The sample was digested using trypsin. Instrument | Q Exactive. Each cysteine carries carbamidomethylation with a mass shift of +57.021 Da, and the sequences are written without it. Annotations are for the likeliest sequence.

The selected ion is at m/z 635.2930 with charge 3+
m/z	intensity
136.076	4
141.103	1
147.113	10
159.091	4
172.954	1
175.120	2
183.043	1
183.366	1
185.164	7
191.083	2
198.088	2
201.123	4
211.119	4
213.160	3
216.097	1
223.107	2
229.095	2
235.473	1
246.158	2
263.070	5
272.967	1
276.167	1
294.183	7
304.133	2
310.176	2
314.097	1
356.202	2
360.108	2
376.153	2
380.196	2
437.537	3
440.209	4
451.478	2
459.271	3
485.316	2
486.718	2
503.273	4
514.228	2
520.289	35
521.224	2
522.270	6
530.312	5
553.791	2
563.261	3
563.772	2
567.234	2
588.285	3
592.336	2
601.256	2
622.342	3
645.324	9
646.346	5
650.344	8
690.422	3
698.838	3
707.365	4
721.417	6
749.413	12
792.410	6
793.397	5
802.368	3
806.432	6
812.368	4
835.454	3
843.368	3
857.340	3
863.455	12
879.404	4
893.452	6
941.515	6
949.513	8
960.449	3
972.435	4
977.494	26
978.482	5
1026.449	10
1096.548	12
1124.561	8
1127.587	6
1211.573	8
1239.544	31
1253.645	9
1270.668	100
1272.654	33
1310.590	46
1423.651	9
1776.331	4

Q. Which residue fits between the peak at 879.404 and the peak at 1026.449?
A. The difference is 147.045, which corresponds to methionine (M) with oxidation, residue mass 147.035.

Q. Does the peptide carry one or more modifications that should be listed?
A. Yes, report oxidation on M9 and oxidation on M14.

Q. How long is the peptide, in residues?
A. A total of 17 residues.

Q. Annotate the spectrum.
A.
- 592.34: b5
- 707.37: b6
- 879.40: b8
- 440.21: b8++
- 1026.45: b9
- 563.26: b10++
- 1239.54: b11
- 1310.59: b12
- 1423.65: b13
- 843.37: b15++
- 201.12: y2-H2O

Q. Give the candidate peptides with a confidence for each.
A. ALRNHDGDM[+15.9949]VNAIM[+15.9949]DLS
Estimated probability: 99%
Close rivals: n/a
Likely also present: ARQFFVGGNFK/2 at m/z 635.84, with y1 147.11, y2 294.18, b3 356.20, b4 503.27, y5 522.27, b5 650.34, b6 749.41, b7 806.43, b8 863.46, b9 977.49, b10 1124.56